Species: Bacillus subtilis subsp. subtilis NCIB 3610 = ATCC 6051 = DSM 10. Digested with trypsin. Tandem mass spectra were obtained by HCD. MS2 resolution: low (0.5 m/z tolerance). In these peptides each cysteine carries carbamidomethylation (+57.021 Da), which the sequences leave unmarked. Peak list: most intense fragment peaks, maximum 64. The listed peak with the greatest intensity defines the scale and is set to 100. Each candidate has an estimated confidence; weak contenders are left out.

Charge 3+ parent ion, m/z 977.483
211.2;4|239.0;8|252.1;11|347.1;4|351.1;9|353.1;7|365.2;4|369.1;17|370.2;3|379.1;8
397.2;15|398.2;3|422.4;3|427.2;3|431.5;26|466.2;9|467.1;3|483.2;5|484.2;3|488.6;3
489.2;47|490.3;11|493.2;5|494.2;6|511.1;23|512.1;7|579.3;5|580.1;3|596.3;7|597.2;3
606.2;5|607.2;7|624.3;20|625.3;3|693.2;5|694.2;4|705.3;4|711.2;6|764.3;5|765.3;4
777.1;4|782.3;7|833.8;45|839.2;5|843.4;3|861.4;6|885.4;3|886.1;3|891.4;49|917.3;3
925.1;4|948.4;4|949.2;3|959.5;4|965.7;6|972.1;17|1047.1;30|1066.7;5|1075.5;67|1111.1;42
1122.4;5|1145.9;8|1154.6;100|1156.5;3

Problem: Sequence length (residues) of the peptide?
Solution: Peptide length = 28 residues.

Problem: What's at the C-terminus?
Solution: Residue: arginine (R).

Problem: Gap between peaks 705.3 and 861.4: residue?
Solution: Peak-to-peak difference 156.1; matches arginine (R), residue mass 156.1.

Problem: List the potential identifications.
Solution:
1. GTTHNLSAGPVDDLSINVYDRTDGSGLR [99%]

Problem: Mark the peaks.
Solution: 353.1 (y7^2+) | 369.1 (a4) | 379.1 (b4-H2O) | 397.2 (b4) | 398.2 (b4 iso1) | 431.5 (y8^2+) | 483.2 (a5) | 489.2 (y5) | 490.3 (y5 iso1) | 493.2 (b5-H2O) | 494.2 (b5-NH3) | 511.1 (b5) | 512.1 (b5 iso1) | 596.3 (a6) | 606.2 (b6-H2O) | 624.3 (b6) | 625.3 (b6 iso1) | 705.3 (y7) | 782.3 (b8) | 833.8 (y15^2+ or b24^3+) | 843.4 (y8-H2O) | 861.4 (y8) | 891.4 (y16^2+ or y25^3+) | 948.4 (y17^2+) | 1075.5 (y20^2+)

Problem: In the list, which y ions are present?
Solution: y5, y7, y8, y17 and y20.